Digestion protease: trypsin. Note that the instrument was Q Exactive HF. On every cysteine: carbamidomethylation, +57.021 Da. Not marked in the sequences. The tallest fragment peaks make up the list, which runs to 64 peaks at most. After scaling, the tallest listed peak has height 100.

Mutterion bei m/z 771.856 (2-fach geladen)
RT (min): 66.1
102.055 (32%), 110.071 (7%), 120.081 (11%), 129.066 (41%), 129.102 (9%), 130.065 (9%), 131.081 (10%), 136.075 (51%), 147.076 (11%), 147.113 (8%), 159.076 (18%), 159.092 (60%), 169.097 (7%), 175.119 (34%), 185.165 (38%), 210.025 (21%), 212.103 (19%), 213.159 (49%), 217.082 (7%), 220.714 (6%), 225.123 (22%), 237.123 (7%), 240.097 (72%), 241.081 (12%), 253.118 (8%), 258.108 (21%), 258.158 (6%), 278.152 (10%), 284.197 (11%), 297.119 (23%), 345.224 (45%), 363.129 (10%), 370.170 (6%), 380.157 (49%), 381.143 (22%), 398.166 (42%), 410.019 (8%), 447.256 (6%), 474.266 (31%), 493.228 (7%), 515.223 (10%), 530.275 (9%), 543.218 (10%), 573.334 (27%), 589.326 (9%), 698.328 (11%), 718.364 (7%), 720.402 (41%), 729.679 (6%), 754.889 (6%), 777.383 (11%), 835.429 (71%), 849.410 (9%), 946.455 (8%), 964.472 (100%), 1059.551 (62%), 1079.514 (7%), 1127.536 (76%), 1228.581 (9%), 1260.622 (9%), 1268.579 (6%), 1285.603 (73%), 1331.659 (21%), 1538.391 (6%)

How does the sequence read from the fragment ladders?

The 2+ precursor at m/z 771.856 corresponds to a neutral mass of 1541.697 Da.

y-ion ladder, read starting at the C-terminus, from H2O plus a proton (19.018):
y1 175.119: +156.101 = R
y3 345.224: +170.105 = perhaps A + V, or G + L/I (order unknown)
y4 474.266: +129.042 = E
y5 573.334: +99.068 = V
y6 720.402: +147.068 = F
y7 835.429: +115.027 = D
y8 964.472: +129.043 = E
y9 1127.536: +163.064 = Y
y10 1228.581: +101.045 = T
y11 1285.603: +57.022 = G
From the last y ion up to MH+: 257.10 = perhaps A + W, or C(+57.02) + P, or E + Q (order unknown)

Combined: <257.10>GTYEDFVE<170.105>R. These steps give only the mass of each gap.

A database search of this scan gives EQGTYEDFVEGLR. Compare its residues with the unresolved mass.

- EQ: calculated 257.101, observed 257.10
- GL: calculated 170.106, observed 170.105
Total: 1541.700 Da calculated, 1541.697 Da from the precursor.

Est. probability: 99%
Annotation: 964.472 (y8); 1127.536 (y9); 1285.603 (y11); 240.097 (b2-H2O); 835.429 (y7); 136.075 (imm. Y); 345.224 (y3); 398.166 (b4-H2O); 720.402 (y6); 175.119 (y1); 102.055 (a1); 474.266 (y4); 573.334 (y5); 297.119 (b3-H2O); 258.108 (b2); 159.076 (int GT); 241.081 (b2-NH3); 120.081 (imm. F); 698.328 (y12-H2O 2+); 131.081 (int GT-CO); 1228.581 (y10); 946.455 (y8-H2O); 1268.579 (y11-NH3)